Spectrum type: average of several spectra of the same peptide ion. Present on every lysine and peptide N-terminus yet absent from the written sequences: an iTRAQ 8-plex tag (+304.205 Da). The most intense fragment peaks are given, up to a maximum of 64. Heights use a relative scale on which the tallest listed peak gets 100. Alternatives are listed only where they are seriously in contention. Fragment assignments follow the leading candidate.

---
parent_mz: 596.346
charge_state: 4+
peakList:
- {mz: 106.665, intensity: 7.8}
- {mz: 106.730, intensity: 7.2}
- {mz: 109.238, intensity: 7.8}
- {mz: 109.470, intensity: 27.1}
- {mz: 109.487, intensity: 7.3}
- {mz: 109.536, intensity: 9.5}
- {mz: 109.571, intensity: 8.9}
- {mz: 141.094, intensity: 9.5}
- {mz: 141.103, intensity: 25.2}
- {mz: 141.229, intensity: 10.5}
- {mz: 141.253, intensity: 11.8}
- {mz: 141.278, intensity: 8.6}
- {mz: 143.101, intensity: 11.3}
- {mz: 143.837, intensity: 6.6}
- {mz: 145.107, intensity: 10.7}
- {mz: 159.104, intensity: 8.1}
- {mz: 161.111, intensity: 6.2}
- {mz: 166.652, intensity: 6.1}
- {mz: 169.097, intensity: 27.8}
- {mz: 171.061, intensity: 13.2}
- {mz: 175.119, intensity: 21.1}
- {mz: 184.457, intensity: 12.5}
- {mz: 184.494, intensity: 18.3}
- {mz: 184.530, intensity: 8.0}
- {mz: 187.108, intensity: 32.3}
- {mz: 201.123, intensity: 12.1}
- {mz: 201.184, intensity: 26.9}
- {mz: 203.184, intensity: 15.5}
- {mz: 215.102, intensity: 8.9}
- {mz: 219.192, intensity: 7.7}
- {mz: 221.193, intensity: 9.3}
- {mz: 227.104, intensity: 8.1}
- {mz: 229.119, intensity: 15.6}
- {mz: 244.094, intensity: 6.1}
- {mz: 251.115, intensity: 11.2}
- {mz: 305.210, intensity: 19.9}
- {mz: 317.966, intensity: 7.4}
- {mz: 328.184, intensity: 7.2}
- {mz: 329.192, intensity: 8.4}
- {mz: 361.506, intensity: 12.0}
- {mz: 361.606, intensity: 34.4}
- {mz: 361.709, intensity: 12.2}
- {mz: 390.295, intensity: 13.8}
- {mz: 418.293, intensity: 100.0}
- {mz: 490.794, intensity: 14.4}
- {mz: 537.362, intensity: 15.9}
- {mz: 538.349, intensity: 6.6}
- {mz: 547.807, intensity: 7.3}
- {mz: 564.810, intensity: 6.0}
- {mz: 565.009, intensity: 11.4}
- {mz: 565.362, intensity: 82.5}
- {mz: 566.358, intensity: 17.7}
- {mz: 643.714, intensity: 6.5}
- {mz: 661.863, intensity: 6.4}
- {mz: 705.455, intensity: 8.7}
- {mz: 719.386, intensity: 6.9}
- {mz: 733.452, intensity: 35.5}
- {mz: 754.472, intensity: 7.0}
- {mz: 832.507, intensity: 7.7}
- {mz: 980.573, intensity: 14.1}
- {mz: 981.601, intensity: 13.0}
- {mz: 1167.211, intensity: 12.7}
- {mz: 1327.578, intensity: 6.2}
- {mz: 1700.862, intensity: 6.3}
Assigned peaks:
175.119,y1 +R
754.472,y3 +FK
980.573,y5 +PE
490.794,y5^2
547.807,y6^2 +N
661.863,y8^2 +VE
719.386,y9^2 +D
418.293,b1 +I
565.362,b2 +F
733.452,b4 +PA
832.507,b5 +V
390.295,a1
537.362,a2
705.455,a4
328.184,internal VLD
305.210,tag ion
566.358,b2 13C
Match: IFPAVLDVENPEFKR
Estimated confidence: 99%
Alternatives: none found
Mods: only the fixed ones | Theoretical neutral mass: 2381.3568 Da | Backbone bonds with an ion: 10 of 14 | Protein: Magnesium-protoporphyrin IX monomethyl ester [oxidative] cyclase, chloroplastic (CRD1, Q9M591) | Location: 330-344 | Species: Arabidopsis thaliana | Order not fixed by the main ion series: P3-A4, V8-E9, P11-E12, F13-K14

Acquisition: Species of origin: Arabidopsis thaliana. Fragment ions were generated by HCD.